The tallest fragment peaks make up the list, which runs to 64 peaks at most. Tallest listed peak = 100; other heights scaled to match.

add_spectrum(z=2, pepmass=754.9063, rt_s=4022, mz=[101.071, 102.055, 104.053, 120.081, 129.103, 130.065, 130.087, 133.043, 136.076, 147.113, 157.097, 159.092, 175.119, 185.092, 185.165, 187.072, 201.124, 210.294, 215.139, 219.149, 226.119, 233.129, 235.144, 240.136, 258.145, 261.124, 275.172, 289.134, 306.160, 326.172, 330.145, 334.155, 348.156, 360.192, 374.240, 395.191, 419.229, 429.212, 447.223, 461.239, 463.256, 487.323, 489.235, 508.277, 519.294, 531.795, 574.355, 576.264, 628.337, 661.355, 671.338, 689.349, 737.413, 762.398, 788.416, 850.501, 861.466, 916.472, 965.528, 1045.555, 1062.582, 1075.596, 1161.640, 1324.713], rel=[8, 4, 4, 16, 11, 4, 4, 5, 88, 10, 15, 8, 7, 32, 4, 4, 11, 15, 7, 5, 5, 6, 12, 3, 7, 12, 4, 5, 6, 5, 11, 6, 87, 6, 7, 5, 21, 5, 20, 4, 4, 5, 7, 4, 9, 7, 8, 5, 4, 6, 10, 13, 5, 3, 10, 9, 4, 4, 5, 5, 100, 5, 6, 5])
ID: SPYVPDLYSLVQK 99%
Mods: none | Elemental formula: C71H109N15O21 | Error: +3.8 ppm | Intensity explained: 75% | Bond coverage: 11 of 12 | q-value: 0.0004 | Protein match: RING-type E3 ubiquitin transferase (LOC116307476, A0A6P8J6U5) | Neutral mass: 1507.798 Da | Order not shown by the fragments: S1-P2
Identified fragments:
101.071: imm. Q
129.103: y1-H2O
130.087: y1-NH3
136.076: imm. Y
147.113: y1
157.097: a2
185.092: b2
201.124: int. SL
233.129: int. PY-CO
258.145: y2-NH3
261.124: int. PY
275.172: y2
326.172: int. PDL
330.145: b3-H2O
348.156: b3
360.192: int. PYV
374.240: y3
419.229: a4
429.212: b4-H2O
447.223: b4
463.256: int. YSLV
487.323: y4
489.235: int. PDLY
531.795: y9 2+
574.355: y5
576.264: int. PDLYS
689.349: int. PDLYSL
737.413: y6
850.501: y7
965.528: y8
1045.555: y9-NH3
1062.582: y9
1161.640: y10
1324.713: y11

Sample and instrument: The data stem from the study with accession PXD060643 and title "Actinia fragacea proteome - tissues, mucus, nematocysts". Organism of origin: Actinia fragacea. Sample conditions: extract: SDT buffer protein extract, trypsin digest. The peptides come from proteins digested with trypsin. Measured on Q Exactive HF (HCD).